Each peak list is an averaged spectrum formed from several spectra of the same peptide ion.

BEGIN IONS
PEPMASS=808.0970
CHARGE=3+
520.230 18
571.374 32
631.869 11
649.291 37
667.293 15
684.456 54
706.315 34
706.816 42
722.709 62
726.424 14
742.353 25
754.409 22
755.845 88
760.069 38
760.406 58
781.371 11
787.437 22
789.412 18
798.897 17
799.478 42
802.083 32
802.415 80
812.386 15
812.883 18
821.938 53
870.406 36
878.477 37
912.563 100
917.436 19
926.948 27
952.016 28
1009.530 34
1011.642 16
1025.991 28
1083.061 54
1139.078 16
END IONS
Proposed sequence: GSLFDFLHNEHNVLDLPTLLK
Est. probability: 99%
Competing matches: -
PTMs: none
Elemental formula: C112H172N28O32
Calculated monoisotopic mass: 2421.2692 Da
Intensity explained: 76%
Residues the ladder does not order: G1-S2, N9-E10, P17-K21
Peak annotations: y5+ (571.374); y6+ (684.456); y7+ (799.478); y8+ (912.563); y9+ (1011.642); y11++ (631.869); y14++ (821.938); y15++ (878.477); y16++ (952.016); y17++ (1009.530); y18++ (1083.061); y19+++ (760.069); b5+ (520.230); b6+ (667.293); b8+ (917.436); b11++ (649.291); b12++ (706.315); b13++ (755.845); b14++ (812.386); parent-H2O+++ (802.083); parent-NH3+++ (802.415); b12++ isotope (706.816); y19+++ isotope (760.406); b14++ isotope (812.883)

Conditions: Biological source: Zea mays. How were the ions fragmented? By CID.